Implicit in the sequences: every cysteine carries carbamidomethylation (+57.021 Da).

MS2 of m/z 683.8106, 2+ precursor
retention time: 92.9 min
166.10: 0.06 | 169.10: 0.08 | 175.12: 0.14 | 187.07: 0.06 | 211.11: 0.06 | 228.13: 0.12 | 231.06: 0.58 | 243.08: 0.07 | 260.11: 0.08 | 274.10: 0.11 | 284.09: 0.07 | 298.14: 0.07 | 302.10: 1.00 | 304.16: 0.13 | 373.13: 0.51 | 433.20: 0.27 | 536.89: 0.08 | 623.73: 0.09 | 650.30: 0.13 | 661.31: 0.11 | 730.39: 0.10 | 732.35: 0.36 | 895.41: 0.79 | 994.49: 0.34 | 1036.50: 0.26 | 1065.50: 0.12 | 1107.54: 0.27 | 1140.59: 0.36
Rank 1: DDAAVYALDEER (50%); or DDAAVYAIDEER (50%)
Measured neutral mass: 1365.607 Da
Labelled peaks for the first candidate: y1 (175.12), internal-DA (187.07), b2 (231.06), a3 (274.10), b3-H2O (284.09), b3 (302.10), y2 (304.16), b4 (373.13), y3 (433.20), y5 (661.31), y6 (732.35), y7 (895.41), y8 (994.49)

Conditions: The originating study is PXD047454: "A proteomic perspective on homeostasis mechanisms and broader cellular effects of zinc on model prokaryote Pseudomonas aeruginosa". Source organism: Pseudomonas aeruginosa PAO1. Sample conditions: material: cells; medium: M9 minimal medium; time: 16 h (mid-log phase). Enzyme used for proteolysis: trypsin. Acquisition was done on Q Exactive.